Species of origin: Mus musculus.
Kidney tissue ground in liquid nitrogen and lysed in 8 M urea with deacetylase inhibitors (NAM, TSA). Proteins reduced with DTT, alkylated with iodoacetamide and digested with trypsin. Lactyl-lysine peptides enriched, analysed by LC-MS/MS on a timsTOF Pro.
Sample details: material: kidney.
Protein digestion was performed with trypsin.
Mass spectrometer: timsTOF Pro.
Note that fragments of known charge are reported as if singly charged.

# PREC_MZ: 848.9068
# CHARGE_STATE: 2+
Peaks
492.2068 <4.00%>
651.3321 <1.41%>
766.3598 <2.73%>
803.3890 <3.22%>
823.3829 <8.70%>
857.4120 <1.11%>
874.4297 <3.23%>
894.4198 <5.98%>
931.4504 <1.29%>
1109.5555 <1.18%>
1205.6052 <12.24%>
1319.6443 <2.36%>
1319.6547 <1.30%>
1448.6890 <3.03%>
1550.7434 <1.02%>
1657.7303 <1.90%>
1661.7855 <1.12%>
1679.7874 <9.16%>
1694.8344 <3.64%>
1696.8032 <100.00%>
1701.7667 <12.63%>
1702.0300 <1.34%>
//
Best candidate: FTENPK[hydroxyisobutyryl]AGDEFVEK
Conf.: fairly high, 90%
Mods: hydroxyisobutyrylation on K6; Chemical formula: C76H113N17O27; From protein: Hydroxyacyl-coenzyme A dehydrogenase, mitochondrial (Hadh, Q61425); Position in protein: 82-95; Precursor neutral mass: 1695.799 Da; Order not shown by the fragments: F1-T2, P5-K6, E10-K14
Ion assignments:
| m/z | ion |
|---|---|
| 1696.8032 | parent+ |
| 1205.6052 | y10+ |
| 823.3829 | y7+ |
| 894.4198 | y8+ |
| 492.2068 | b4+ |
| 874.4297 | b7+ |
| 803.3890 | b6+ |
| 1448.6890 | y12+ |
| 766.3598 | y6+ |
| 1319.6443 | y11+ |
| 651.3321 | y5+ |
| 931.4504 | b8+ |